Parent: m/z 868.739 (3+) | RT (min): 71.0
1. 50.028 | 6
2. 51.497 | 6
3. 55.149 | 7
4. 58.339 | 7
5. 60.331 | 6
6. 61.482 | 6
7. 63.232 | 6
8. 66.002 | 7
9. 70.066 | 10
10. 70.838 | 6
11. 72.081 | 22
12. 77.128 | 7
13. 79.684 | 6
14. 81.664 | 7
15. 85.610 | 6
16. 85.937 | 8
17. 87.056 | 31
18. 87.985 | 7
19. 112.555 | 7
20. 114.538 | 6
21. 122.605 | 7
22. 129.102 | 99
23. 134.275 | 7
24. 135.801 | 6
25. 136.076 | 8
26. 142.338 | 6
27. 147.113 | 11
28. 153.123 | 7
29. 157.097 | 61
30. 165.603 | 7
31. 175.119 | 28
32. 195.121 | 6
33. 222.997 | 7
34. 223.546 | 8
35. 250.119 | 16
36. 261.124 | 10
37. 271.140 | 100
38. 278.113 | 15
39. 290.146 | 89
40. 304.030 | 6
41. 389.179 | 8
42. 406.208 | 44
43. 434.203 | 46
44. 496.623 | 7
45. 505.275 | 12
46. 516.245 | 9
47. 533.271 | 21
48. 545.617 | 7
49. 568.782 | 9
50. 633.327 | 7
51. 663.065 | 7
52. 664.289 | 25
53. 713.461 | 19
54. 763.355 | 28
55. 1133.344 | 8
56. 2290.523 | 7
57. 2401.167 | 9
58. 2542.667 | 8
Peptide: GVNYVDYYHGGDKPYIVTTGDDR
ID confidence: 0.90
Close rivals: none in contention
Elemental formula: C116H166N30O39
Bonds covered: 9 of 22
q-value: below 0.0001
Organism: Cryptococcus neoformans
Stretches of unproven order: G1-V2, D6-K13, P14-I16, T18-D21
What each peak is: immonium P at 70.066; immonium V at 72.081; immonium N at 87.056; a2 at 129.102; immonium Y at 136.076; b2 at 157.097; y1 at 175.119; int(NY-CO) at 250.119; int(PY) at 261.124; b3 at 271.140; int(NY) at 278.113; y2 at 290.146; a4 at 406.208; b4 at 434.203; a5 at 505.275; b5-NH3 at 516.245; b5 at 533.271; y10²⁺ at 568.782; y6 at 664.289; y7 at 763.355

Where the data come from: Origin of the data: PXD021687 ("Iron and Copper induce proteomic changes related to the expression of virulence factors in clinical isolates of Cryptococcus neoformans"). Taxon: Cryptococcus neoformans VNI. Sample details: strain: clinical isolate 2807 (VNI); material: cytoplasmic protein extract of yeast cells; medium: minimal medium. Digested with trypsin. These spectra were measured on Q Exactive HF.